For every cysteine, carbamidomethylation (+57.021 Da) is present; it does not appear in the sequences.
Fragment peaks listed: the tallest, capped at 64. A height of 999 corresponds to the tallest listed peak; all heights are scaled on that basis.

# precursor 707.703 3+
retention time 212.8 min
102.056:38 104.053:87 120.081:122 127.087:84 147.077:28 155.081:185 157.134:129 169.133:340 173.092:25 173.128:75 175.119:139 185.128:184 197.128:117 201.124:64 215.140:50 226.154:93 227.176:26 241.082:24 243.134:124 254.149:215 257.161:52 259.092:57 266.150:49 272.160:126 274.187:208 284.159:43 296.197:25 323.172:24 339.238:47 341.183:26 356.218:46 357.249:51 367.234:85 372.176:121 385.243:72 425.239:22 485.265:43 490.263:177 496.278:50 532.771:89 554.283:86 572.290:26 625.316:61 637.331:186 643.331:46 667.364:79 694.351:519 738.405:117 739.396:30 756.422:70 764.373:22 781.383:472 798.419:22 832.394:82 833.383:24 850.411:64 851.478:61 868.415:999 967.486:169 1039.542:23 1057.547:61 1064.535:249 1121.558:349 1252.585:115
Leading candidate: LASILEELMGPVSSGFSEVR
How sure: secure, 99%
Formula: C93H153N23O31S
Bonds covered: 13 of 19
Order not fixed by the main ion series: L1-A2, L5-M9, S17-E18
Assigned peaks:
102.056:38 [immonium E] 104.053:87 [immonium M] 120.081:122 [immonium F] 127.087:84 [GP-CO internal] 147.077:28 [none] 155.081:185 [GP internal] 157.134:129 [a2] 169.133:340 [PV-CO internal] 173.092:25 [none] 173.128:75 [SI-CO internal] 175.119:139 [y1] 185.128:184 [b2] 197.128:117 [PV internal] 201.124:64 [SI internal] 215.140:50 [LE-CO internal] 226.154:93 [none] 227.176:26 [IL internal] 241.082:24 [EE-H2O internal] 243.134:124 [LE internal] 254.149:215 [b3-H2O] 257.161:52 [y2-NH3] 259.092:57 [EE internal] 266.150:49 [PVS-H2O internal] 272.160:126 [b3] 274.187:208 [y2] 284.159:43 [PVS internal] 296.197:25 [none] 323.172:24 [none] 339.238:47 [none] 341.183:26 [GPVS internal] 356.218:46 [ILE internal] 357.249:51 [a4] 367.234:85 [b4-H2O] 372.176:121 [LEE internal] 385.243:72 [b4] 425.239:22 [none] 485.265:43 [none] 490.263:177 [y4] 496.278:50 [none] 532.771:89 [y10^2+] 554.283:86 [none] 572.290:26 [none] 625.316:61 [none] 637.331:186 [y5] 643.331:46 [none] 667.364:79 [none] 694.351:519 [y6] 738.405:117 [b7-H2O] 739.396:30 [none] 756.422:70 [none] 764.373:22 [none] 781.383:472 [y7] 798.419:22 [none] 832.394:82 [none] 833.383:24 [none] 850.411:64 [y8-H2O] 851.478:61 [b8-H2O] 868.415:999 [y8] 967.486:169 [y9] 1039.542:23 [b10-H2O] 1057.547:61 [none] 1064.535:249 [y10] 1121.558:349 [y11] 1252.585:115 [none]

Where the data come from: The sample analysed here came from Homo sapiens. Experimental condition: material: prostate tissue, FFPE radical prostatectomy; extract: whole cell protein extract, FASP digest; method: super-SILAC spike-in, SAX fractionation, Q Exactive. Frag. method: HCD.